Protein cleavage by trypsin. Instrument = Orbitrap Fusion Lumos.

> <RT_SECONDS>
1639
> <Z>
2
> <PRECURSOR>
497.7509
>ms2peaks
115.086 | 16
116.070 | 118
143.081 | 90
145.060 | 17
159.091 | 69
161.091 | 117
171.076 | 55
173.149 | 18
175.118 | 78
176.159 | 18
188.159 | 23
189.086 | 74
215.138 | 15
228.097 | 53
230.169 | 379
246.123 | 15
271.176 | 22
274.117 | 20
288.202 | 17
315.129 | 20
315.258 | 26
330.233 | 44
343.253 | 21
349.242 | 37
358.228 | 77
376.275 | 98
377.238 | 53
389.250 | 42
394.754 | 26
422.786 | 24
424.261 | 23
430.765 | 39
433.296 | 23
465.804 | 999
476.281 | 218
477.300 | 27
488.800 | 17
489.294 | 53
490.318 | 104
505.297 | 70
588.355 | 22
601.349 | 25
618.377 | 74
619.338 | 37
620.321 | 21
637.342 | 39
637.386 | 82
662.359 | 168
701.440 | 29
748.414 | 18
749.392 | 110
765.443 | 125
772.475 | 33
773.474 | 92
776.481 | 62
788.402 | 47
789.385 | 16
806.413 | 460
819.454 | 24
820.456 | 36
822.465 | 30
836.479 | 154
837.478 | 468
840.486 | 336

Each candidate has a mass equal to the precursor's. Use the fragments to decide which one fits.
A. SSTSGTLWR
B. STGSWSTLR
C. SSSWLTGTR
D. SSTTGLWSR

STGSWSTLR (B). Tally of matched b and y ions: 1 for A, 8 for B, 1 for C and 1 for D.

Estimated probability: 99%
Marked peaks:
175.118  y1 +R
288.202  y2 +L
389.250  y3 +T
476.281  y4 +S
662.359  y5 +W
749.392  y6 +S
806.413  y7 +G
189.086  b2 +ST
271.176  y2-NH3
788.402  y7-H2O
789.385  y7-NH3
171.076  b2-H2O
228.097  b3-H2O
315.129  b4-H2O
161.091  a2
159.091  immonium W